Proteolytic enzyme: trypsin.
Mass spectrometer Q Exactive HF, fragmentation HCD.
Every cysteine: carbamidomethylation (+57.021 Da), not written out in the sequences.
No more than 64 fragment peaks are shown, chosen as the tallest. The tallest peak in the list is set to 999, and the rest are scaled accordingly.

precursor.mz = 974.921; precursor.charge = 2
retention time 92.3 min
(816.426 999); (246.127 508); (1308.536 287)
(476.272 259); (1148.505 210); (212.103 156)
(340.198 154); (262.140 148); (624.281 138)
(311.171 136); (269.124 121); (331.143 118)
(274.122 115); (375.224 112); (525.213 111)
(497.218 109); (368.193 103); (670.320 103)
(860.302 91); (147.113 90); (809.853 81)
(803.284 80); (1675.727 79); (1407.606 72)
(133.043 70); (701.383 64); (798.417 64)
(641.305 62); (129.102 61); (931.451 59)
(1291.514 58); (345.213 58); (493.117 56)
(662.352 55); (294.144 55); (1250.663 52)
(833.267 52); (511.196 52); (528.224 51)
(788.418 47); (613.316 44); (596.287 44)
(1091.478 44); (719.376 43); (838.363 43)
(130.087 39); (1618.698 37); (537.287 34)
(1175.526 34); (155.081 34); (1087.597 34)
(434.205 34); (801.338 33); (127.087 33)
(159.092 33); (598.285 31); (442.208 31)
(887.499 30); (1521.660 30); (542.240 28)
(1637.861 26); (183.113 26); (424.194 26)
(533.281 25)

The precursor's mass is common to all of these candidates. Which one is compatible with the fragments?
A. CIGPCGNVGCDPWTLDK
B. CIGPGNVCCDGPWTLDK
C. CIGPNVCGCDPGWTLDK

CIGPNVCGCDPGWTLDK, candidate C.

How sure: confident, 99%
Marked peaks: 147.113 is y1, 262.140 is y2, 375.224 is y3, 476.272 is y4, 662.352 is y5, 719.376 is y6, 816.426 is y7, 931.451 is y8, 1091.478 is y9, 1148.505 is y10, 1308.536 is y11, 1407.606 is y12, 1618.698 is y14, 809.853 is y14++, 1675.727 is y15, 838.363 is y15++, 274.122 is b2, 331.143 is b3, 542.240 is b5, 641.305 is b6, 801.338 is b7, 129.102 is y1-H2O, 130.087 is y1-NH3, 798.417 is y7-H2O, 1291.514 is y11-NH3, 525.213 is b5-NH3, 624.281 is b6-NH3, 133.043 is a1, 246.127 is a2, 613.316 is a6, 127.087 is internal-GP-CO, 155.081 is internal-GP, 212.103 is internal-PN, 269.124 is internal-GPN, 311.171 is internal-PNV, 368.193 is internal-GPNV, 442.208 is internal-PGWT, 493.117 is internal-CGCD, 528.224 is internal-PNVCG, 670.320 is internal-PGWTLD, 159.092 is immonium W